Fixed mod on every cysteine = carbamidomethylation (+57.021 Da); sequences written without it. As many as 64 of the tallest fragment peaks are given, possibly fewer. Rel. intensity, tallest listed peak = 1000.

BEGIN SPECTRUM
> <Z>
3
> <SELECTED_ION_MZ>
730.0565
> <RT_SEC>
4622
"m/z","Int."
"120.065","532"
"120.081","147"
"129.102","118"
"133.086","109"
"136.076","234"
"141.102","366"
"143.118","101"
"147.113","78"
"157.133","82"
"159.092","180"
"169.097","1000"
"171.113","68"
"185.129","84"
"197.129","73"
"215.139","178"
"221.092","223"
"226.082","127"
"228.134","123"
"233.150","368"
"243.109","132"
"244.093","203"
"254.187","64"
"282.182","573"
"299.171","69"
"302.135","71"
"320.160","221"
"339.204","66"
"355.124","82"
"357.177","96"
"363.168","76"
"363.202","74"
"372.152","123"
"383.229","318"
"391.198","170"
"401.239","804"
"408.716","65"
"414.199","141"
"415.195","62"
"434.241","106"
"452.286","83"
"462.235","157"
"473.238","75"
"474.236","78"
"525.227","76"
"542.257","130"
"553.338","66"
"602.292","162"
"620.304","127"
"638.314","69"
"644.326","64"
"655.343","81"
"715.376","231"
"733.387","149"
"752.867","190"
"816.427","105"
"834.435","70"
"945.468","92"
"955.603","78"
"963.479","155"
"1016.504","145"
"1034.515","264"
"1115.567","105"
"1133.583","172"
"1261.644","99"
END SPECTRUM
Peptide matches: {"YGVAAGTITEAVQNELGIPALT": "99%"}
PTMs: none; Precursor error: +2.4 ppm; Matched intensity: 82%; Cleavages seen: 14 of 21; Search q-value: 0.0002; Termini: one end was not made by the enzyme; Order taken from the database: Y1-G2, G6-T7, N14-I18, P19-A20
Fragment assignments:
* 169.097 = int. PA
* 401.239 = y4
* 282.182 = int. IPA
* 120.065 = y1
* 233.150 = y2
* 141.102 = int. PA-28
* 383.229 = y4-18
* 1034.515 = b11
* 136.076 = imm Y
* 715.376 = b8-18
* 221.092 = b2
* 320.160 = b3
* 244.093 = int. NE
* 215.139 = y2-18
* 1133.583 = b12
* 391.198 = b4
* 602.292 = b7-18
* 462.235 = b5
* 963.479 = b10
* 733.387 = b8
* 1016.504 = b11-18
* 414.199 = int. NELG
* 243.109 = int. QN
* 620.304 = b7
* 226.082 = int. NE-18
* 372.152 = int. QNE
* 228.134 = int. VQ
* 434.241 = a5
* 1115.567 = b12-18
* 816.427 = b9-18
* 143.118 = int. VA-28
* 1261.644 = b13
* 357.177 = int. NEL
* 945.468 = b10-18
* 185.129 = int. AL
* 157.133 = int. AL-28
* 363.202 = a4
* 302.135 = int. TEA
* 834.435 = b9
* 299.171 = int. AVQ
* 171.113 = int. VA
* 553.338 = y6-18
* 339.204 = int. GIPA

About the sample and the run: Proteolysis was carried out with trypsin. Mass spectrometer Orbitrap Exploris 480, fragmentation HCD.